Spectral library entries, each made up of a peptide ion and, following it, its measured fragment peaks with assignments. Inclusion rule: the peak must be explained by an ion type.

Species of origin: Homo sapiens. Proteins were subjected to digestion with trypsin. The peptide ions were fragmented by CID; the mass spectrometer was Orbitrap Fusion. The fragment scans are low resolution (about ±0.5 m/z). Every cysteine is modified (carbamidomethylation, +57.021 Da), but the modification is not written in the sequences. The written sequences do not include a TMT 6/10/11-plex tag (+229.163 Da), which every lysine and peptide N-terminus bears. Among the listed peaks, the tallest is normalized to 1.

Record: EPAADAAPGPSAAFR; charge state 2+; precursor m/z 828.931
331.23: 0.10 <a(1)>; 359.19: 0.32 <b(1)>; 527.28: 0.05 <b(3)>; 570.23: 0.02 <a(4)>; 598.28: 0.06 <b(4)>; 648.28: 0.03 <y(6)>; 649.83: 0.02 <y(14)^2+>; 713.28: 0.67 <b(5)>; 784.37: 0.11 <b(6)>; 802.44: 0.43 <y(8)>
820.01: 0.07 <p-H2O^2+>; 855.55: 0.33 <b(7)>; 873.46: 0.10 <y(9)>; 874.42: 0.01 <y(9) iso1>; 944.63: 0.84 <y(10)>; 1009.66: 0.03 <b(9)>; 1059.55: 0.09 <y(11)>; 1130.54: 0.06 <y(12)>; 1131.42: 0.01 <y(12) iso1>; 1201.83: 0.02 <y(13)>
1280.76: 0.03 <y(14)-H2O>; 1298.82: 1.00 <y(14)>; 1482.83: 0.05 <b(14)>
P(correct): 0.99

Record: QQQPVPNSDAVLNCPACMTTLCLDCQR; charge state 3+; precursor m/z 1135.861
463.22: 0.09 <y(3)>; 578.19: 0.16 <y(4)>; 614.38: 0.14 <b(3)>; 647.91: 0.07 <b(10)^2+>; 691.33: 0.12 <y(5)>; 697.54: 0.07 <b(11)^2+>; 810.54: 1.00 <b(5)>; 813.71: 0.19 <y(13)^2+>; 851.46: 0.91 <y(6)>; 852.47: 0.32 <y(6) iso1>
890.88: 0.23 <b(14)^2+>; 893.34: 0.21 <y(14)^2+>; 950.31: 0.12 <y(15)^2+>; 964.34: 0.17 <y(7)>; 975.18: 0.05 <b(16)^2+>; 1007.01: 0.27 <y(16)^2+>; 1055.19: 0.07 <b(17)^2+>; 1056.60: 0.07 <y(17)^2+>; 1065.44: 0.15 <y(8)>; 1066.55: 0.08 <y(8) iso1>
1092.36: 0.05 <y(18)^2+>; 1166.62: 0.17 <y(9)>; 1167.76: 0.08 <y(9) iso1>; 1171.37: 0.07 <b(19)^2+>; 1212.62: 0.11 <b(20)-H2O^2+>; 1269.21: 0.44 <b(21)-H2O^2+>; 1278.04: 0.08 <b(21)^2+>; 1294.69: 0.08 <b(10)>; 1297.60: 0.09 <y(10)>; 1298.89: 0.68 <y(22)^2+>
1393.77: 0.46 <b(11)>; 1394.79: 0.18 <b(11) iso1>; 1457.67: 0.12 <y(11)>; 1458.71: 0.08 <y(11) iso1>; 1472.39: 0.06 <b(24)^2+>; 1506.78: 0.23 <b(12)>; 1507.90: 0.11 <b(12) iso1>; 1620.87: 0.18 <b(13)>; 1621.89: 0.16 <b(13) iso1>; 1625.69: 0.21 <y(13)>
1626.69: 0.12 <y(13) iso1>; 1780.93: 0.14 <b(14)>; 1781.91: 0.13 <b(14) iso1>; 1785.73: 0.07 <y(14)>; 1786.60: 0.06 <y(14) iso1>
P(correct): 0.99

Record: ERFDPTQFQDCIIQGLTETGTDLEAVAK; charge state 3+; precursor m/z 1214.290
376.18: 0.10 <y(1)>; 447.32: 0.33 <y(2)>; 546.41: 0.20 <y(3)>; 617.48: 0.17 <y(4) or y(10)^2+>; 747.57: 0.55 <b(10)^2+>; 777.37: 0.95 <b(4)>; 778.39: 0.53 <b(4) iso1>; 827.61: 0.18 <b(11)^2+>; 859.40: 0.33 <y(6)>; 860.39: 0.21 <y(6) iso1>
883.95: 0.12 <b(12)^2+>; 940.65: 0.23 <b(13)^2+>; 974.49: 0.14 <y(7)>; 1004.47: 0.08 <b(14)^2+>; 1033.29: 0.30 <b(15)^2+>; 1089.86: 0.46 <b(16)^2+>; 1103.52: 0.17 <b(7)>; 1131.32: 0.07 <b(17)-H2O^2+>; 1132.72: 0.52 <y(9)>; 1133.90: 0.13 <y(9) iso1>
1140.31: 0.24 <b(17)^2+>; 1233.61: 0.26 <y(10)>; 1234.79: 0.14 <y(10) iso1>; 1255.14: 0.16 <b(19)^2+>; 1283.84: 0.14 <b(20)^2+>; 1362.74: 0.12 <y(11)>; 1363.71: 0.09 <y(11) iso1>; 1392.10: 1.00 <b(22)^2+>; 1423.82: 0.08 <y(24)-H2O^2+>; 1433.15: 0.67 <y(24)^2+>
1448.27: 0.15 <b(23)^2+>; 1463.74: 0.28 <y(12)>; 1464.89: 0.11 <y(12) iso1>; 1493.80: 0.19 <b(10)>; 1513.02: 0.25 <b(24)^2+>; 1548.64: 0.25 <b(25)^2+>; 1633.80: 0.38 <y(14) or b(27)^2+>; 1761.94: 0.11 <y(15)>; 1875.13: 0.15 <y(16)>
P(correct): 0.99

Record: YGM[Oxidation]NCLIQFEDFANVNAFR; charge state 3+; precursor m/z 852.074
322.23: 0.22 <y(2)>; 393.15: 0.21 <y(3) or b(1)>; 490.22: 0.10 <y(4)-NH3>; 492.83: 0.18 <b(6)^2+>; 507.22: 0.82 <y(4)>; 508.26: 0.22 <y(4) iso1>; 606.30: 0.22 <y(5)>; 607.30: 0.08 <y(5) iso1>; 687.09: 0.72 <b(9)^2+>; 703.29: 0.10 <y(6)-NH3>
720.46: 0.65 <y(6)>; 721.52: 0.27 <y(6) iso1>; 774.48: 0.08 <y(7)-NH3>; 791.49: 0.39 <y(7)>; 792.56: 0.10 <y(7) iso1>; 871.35: 0.06 <b(5)>; 882.66: 0.43 <b(12)^2+>; 918.24: 0.57 <b(13)^2+>; 938.56: 0.23 <y(8)>; 984.47: 0.34 <b(6)>
985.47: 0.12 <b(6) iso1>; 1024.43: 1.00 <b(15)^2+>; 1053.54: 0.20 <y(9)>; 1054.65: 0.16 <y(9) iso1>; 1097.57: 0.70 <b(7)>; 1098.49: 0.36 <b(7) iso1>; 1116.93: 0.48 <b(17)^2+>; 1182.58: 0.29 <y(10)>; 1183.63: 0.08 <y(10) iso1>; 1225.75: 0.34 <b(8)>
1226.65: 0.14 <b(8) iso1>; 1329.68: 0.12 <y(11)>; 1330.69: 0.07 <y(11) iso1>; 1372.70: 0.07 <b(9)>; 1457.63: 0.08 <y(12)>
P(correct): 0.99

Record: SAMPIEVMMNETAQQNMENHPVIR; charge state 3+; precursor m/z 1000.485
388.28: 0.11 <b(2)>; 484.38: 1.00 <y(4)>; 485.37: 0.22 <y(4) iso1>; 519.34: 0.47 <b(3)>; 621.49: 0.37 <y(5)>; 729.31: 0.17 <b(5)>; 732.05: 0.19 <b(11)^2+>; 735.53: 0.32 <y(6)>; 736.35: 0.12 <y(6) iso1>; 769.53: 0.15 <y(13)^2+>
858.42: 0.41 <b(6)>; 859.46: 0.21 <b(6) iso1>; 864.39: 0.21 <y(7)>; 891.15: 0.11 <y(15)^2+>; 957.55: 0.64 <b(7)>; 958.59: 0.24 <b(7) iso1>; 1088.56: 0.34 <b(8)>; 1089.64: 0.26 <b(8) iso1>; 1109.58: 0.28 <y(9)>; 1110.53: 0.23 <y(9) iso1>
1219.67: 0.32 <b(9)>; 1220.67: 0.35 <y(10)-NH3>; 1221.71: 0.25 <y(10)-NH3 iso1>; 1333.61: 0.12 <b(10)>; 1357.06: 0.15 <b(22)^2+>; 1365.69: 0.18 <y(11)>; 1366.68: 0.17 <y(11) iso1>; 1436.72: 0.11 <y(12)>; 1462.68: 0.17 <b(11)>
P(correct): 0.99